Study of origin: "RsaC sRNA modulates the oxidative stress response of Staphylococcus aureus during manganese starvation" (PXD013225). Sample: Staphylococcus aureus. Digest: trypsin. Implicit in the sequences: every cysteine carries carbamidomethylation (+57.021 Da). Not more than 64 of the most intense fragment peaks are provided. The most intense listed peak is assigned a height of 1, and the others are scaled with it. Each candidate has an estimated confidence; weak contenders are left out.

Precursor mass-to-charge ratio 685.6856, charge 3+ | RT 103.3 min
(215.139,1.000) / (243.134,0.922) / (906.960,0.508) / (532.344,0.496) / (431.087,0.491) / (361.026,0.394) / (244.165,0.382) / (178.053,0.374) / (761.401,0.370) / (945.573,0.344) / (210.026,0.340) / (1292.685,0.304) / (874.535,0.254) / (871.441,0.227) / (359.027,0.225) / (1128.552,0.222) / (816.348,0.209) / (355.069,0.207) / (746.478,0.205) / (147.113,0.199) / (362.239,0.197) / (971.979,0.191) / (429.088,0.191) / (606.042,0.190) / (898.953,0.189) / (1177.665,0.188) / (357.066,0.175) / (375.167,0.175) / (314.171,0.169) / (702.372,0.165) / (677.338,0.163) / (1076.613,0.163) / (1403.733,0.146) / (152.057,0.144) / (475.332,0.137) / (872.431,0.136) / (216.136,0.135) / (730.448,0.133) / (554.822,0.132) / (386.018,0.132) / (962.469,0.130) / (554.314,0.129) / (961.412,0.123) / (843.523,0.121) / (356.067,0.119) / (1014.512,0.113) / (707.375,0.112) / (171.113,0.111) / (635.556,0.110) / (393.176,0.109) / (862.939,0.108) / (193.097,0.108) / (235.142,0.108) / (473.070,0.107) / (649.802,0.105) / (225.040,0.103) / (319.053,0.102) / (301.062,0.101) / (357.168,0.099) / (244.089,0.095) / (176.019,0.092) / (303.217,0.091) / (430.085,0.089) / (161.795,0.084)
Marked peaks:
- 147.11: y1 +K
- 362.24: y3 +SK
- 532.34: y5 +GL
- 746.48: y7 +TI
- 874.54: y8 +Q
- 945.57: y9 +A
- 1076.61: y10 +M
- 1177.67: y11 +T
- 1292.69: y12 +D
- 761.40: y14 2+ +TQ
- 871.44: y16 2+ +GY
- 906.96: y17 2+ +A
- 243.13: b2 +IE
- 314.17: b3 +A
- 962.47: y18-H2O 2+
- 215.14: a2
- 171.11: internal IG
- 216.14: internal SK
- 375.17: internal YTQ-H2O
- 393.18: internal YTQ
Call: IEAGYTQDTMAQTIGLSKK, probability 0.99
Elemental formula: C88H147N23O31S
Precursor mass error: -0.2 ppm
Share of listed intensity explained: 46%
Backbone bonds with an ion: 12 of 18
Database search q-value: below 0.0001
Residues the ladder does not order: I1-E2, G4-Y5, T6-Q7, T13-I14, G15-L16, S17-K18